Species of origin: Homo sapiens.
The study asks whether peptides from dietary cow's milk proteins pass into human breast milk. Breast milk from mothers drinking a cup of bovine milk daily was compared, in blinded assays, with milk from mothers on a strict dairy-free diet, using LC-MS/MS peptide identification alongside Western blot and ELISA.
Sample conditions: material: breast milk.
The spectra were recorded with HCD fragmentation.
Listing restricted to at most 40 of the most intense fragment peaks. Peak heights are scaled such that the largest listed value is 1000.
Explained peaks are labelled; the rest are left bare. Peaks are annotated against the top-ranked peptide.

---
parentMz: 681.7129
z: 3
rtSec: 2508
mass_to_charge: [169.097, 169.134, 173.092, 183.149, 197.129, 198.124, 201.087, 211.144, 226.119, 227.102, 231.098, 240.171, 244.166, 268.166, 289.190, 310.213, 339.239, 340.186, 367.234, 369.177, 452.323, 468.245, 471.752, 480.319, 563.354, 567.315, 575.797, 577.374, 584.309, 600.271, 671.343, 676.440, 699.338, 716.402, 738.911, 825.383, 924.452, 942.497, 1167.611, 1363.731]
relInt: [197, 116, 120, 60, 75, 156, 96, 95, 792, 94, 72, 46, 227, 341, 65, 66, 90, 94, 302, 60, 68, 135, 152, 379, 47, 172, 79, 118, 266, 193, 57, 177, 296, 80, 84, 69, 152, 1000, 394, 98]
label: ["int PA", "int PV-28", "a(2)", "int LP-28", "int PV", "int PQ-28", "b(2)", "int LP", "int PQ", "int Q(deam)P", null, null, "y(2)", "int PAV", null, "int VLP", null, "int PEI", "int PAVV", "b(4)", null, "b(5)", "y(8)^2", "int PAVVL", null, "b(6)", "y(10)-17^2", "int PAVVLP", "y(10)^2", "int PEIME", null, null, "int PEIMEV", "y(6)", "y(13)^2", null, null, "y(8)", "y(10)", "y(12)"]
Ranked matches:
- AQ(deam)PAVVLPVPQPEIMEVPK [very strong, 99%]
PTMs: deamidation on Q2; Bonds covered: 9 of 18; Source protein: Beta-casein (CSN2, P05814); Position in protein: 85-103; Organism: Homo sapiens; Measured neutral mass: 2042.117 Da; Order taken from the database: A1-Q2, P3-A4, P8-V9, P10-Q11, P12-E13, I14-V17, P18-K19